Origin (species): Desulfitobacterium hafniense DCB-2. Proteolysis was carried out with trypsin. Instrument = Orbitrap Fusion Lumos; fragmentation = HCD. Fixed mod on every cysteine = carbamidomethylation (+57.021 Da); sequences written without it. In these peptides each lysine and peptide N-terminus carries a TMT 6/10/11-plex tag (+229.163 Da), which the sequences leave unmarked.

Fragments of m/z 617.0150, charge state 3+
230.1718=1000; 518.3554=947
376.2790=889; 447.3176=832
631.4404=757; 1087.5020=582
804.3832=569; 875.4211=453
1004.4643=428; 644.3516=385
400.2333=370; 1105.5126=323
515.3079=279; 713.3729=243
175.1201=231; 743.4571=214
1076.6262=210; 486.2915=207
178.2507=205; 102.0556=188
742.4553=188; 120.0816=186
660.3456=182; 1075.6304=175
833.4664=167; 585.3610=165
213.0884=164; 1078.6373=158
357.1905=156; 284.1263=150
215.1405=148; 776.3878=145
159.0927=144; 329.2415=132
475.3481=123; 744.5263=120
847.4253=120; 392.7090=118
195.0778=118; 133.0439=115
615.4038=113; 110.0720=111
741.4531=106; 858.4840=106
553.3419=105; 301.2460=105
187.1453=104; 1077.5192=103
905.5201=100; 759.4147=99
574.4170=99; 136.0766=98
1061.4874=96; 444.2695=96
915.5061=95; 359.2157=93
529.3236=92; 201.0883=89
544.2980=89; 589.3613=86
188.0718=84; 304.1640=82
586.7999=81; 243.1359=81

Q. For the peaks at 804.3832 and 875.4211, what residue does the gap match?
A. The two peaks differ by 71.0379; this matches alanine (A), residue mass 71.0371.

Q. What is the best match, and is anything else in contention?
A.
* VGEECAETIIAAK 99%

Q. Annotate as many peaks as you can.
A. 376.2790 [y1], 447.3176 [y2], 518.3554 [y3], 631.4404 [y4], 744.5263 [y5], 329.2415 [b1], 515.3079 [b3], 644.3516 [b4], 804.3832 [b5], 875.4211 [b6], 1004.4643 [b7], 1105.5126 [b8], 1087.5020 [b8-18], 301.2460 [a1], 776.3878 [a5], 847.4253 [a6], 1077.5192 [a8], 187.1453 [internal-TI-28], 201.0883 [internal-AE], 215.1405 [internal-TI], 102.0556 [immonium E], 133.0439 [immonium C(cam)], 230.1718 [cleaved tag]